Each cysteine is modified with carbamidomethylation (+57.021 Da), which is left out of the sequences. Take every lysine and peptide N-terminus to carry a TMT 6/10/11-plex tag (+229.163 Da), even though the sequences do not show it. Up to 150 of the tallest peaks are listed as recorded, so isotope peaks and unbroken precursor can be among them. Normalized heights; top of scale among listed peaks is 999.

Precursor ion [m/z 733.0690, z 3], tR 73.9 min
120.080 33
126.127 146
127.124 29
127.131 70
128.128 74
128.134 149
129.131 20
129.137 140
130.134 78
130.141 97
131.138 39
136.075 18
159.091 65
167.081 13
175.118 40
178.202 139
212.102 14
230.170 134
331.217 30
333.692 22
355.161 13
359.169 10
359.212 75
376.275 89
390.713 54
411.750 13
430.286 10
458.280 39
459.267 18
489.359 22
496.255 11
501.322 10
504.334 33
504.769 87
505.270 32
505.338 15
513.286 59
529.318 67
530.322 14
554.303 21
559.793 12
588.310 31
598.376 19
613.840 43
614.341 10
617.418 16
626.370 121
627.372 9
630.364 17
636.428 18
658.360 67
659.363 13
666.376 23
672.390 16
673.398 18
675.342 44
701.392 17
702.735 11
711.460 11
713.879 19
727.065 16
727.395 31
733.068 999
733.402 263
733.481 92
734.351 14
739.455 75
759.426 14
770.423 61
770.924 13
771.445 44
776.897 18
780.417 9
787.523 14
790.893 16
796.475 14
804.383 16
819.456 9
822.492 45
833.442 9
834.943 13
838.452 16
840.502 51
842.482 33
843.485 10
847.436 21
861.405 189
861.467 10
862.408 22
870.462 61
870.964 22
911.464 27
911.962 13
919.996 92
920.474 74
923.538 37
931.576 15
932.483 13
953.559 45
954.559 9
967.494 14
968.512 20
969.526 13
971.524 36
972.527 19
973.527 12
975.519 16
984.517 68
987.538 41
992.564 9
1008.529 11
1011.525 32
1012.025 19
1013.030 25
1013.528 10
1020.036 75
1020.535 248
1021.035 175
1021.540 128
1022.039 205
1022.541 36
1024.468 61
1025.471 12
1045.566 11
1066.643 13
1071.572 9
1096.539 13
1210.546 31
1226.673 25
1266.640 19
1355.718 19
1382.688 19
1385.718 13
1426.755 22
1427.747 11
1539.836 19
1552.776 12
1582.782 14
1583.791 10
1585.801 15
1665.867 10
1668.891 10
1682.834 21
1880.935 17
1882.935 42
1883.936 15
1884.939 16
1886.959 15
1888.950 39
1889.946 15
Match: no reliable match

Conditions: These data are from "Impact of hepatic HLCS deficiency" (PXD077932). The sample was prepared from Mus musculus. Experimental condition: run type: fraction series; material: liver; genotype: Hlcs floxed; time: 24 h fasted; tmt mix: eGFP-injected control and iCre-injected Hlcs liver knockout; fraction: 8. Digestion: trypsin. These are HCD spectra acquired on Orbitrap Fusion Lumos.